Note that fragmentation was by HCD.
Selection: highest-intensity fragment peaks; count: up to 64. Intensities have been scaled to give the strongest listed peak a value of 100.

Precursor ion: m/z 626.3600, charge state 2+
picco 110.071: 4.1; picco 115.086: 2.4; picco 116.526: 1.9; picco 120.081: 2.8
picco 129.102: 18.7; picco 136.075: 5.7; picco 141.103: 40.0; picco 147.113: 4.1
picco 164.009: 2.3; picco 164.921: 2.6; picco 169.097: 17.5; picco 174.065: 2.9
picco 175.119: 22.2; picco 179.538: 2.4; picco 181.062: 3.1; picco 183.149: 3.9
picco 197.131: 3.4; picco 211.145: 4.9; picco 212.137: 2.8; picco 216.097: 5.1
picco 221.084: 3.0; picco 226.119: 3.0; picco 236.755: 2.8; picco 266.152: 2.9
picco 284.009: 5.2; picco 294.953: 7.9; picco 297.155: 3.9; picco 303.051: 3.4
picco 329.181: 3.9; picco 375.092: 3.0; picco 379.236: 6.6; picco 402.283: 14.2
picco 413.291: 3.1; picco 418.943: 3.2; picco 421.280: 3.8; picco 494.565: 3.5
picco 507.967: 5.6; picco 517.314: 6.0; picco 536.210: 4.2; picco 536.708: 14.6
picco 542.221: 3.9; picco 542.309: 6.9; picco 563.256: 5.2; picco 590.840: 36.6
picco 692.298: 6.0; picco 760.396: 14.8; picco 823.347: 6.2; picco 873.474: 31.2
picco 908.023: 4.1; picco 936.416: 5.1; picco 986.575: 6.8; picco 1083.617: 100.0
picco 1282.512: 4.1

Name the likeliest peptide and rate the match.
1. APPLINEDVKR | high

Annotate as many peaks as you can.
141.103 (a2); 169.097 (b2); 175.119 (y1); 183.149 (internal PL-CO); 211.145 (internal PL); 266.152 (b3); 379.236 (b4); 402.283 (y3); 421.280 (internal PPLI); 517.314 (y4); 542.309 (y9 2+); 590.840 (y10 2+); 760.396 (y6); 873.474 (y7); 986.575 (y8); 1083.617 (y9)

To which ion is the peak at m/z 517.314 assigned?
Peak m/z 517.314 -> y4: the last 4 residues (DVKR), charge 1+.

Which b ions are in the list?
b2, b3 and b4.